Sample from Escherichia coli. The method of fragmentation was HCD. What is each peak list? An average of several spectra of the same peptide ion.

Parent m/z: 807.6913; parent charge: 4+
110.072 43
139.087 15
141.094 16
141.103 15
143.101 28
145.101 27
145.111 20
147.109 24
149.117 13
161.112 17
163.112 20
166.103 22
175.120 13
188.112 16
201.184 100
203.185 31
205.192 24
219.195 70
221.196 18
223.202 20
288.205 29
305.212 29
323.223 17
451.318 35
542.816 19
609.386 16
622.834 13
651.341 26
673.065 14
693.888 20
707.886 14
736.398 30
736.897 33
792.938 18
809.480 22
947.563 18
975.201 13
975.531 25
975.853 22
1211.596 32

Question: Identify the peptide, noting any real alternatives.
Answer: (itraq8)-IRFPEHC(cam)GIGIK(itraq8)PC(cam)SEEGTK(itraq8)
Estimated confidence: 99%

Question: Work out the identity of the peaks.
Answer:
ion	m/z
immonium H	110.072
whole tag	305.212
y1	451.318
b6^2	542.816
y3	609.386
b7^2	622.834
b8^2	651.341
b12^3	673.065
b9^2	707.886
b10^2	736.398
b10^2 13C	736.897
b11^2	792.938
b5	947.563
y8	1211.596

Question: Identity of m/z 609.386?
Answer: m/z 609.386 represents y3, namely the last 3 residues (GTK), charge 1+.

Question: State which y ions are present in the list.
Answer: y1, y3 and y8.

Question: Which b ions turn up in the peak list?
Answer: b5, b6, b7, b8, b9, b10, b11 and b12.

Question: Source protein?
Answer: Isocitrate dehydrogenase [NADP] (icd, P08200), residues 188 to 207.